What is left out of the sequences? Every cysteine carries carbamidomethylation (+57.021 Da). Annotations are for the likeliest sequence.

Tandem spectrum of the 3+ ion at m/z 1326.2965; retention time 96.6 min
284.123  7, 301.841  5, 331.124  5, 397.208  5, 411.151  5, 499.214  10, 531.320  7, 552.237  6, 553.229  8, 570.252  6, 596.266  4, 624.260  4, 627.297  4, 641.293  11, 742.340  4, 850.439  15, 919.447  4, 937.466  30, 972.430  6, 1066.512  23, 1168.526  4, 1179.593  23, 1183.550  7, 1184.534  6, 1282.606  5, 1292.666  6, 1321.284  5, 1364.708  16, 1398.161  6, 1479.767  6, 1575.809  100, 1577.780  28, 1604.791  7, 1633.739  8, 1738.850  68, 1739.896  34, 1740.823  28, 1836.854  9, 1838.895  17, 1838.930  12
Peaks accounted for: 284.123: internal-PDA, 331.124: b3, 397.208: y6++, 411.151: b4-NH3, 499.214: b5, 531.320: y4, 552.237: b6-H2O, 553.229: b6-NH3, 570.252: b6, 624.260: b7-NH3, 627.297: internal-PDSEVV, 641.293: b7, 850.439: y7, 919.447: y8-H2O, 937.466: y8, 1066.512: y9, 1179.593: y10, 1183.550: b12, 1292.666: y11, 1575.809: y14, 1738.850: y15
Likeliest peptide: SENPAAAEGGWLSDINPDSEVVYPDALIESGFDEVKR (90%)
Chemical formula: C174H262N44O63 | Error: +0.7 ppm | Matched intensity: 62% | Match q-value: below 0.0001 | Protein: glutamine--tRNA ligase (SMACR_03036, A0A8S8ZTZ8) | Measured neutral mass: 3975.868 Da | Order not shown by the fragments: S1-N3, P4-A5, E8-L12, S13-V22, P24-A26, F32-D33, E34-R37

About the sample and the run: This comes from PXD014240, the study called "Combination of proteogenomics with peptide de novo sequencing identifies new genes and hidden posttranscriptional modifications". Biological source: Sordaria macrospora. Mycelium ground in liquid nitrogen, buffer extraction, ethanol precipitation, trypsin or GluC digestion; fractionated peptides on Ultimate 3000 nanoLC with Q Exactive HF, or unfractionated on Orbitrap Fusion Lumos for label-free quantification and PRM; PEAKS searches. Experimental condition: strain: R19027 (wild type); genotype: wild type; genome: PRJNA391581; material: mycelium; time: 7 days; medium: BMM liquid medium; method: trypsin digestion, pH 8. Digestion was done with trypsin.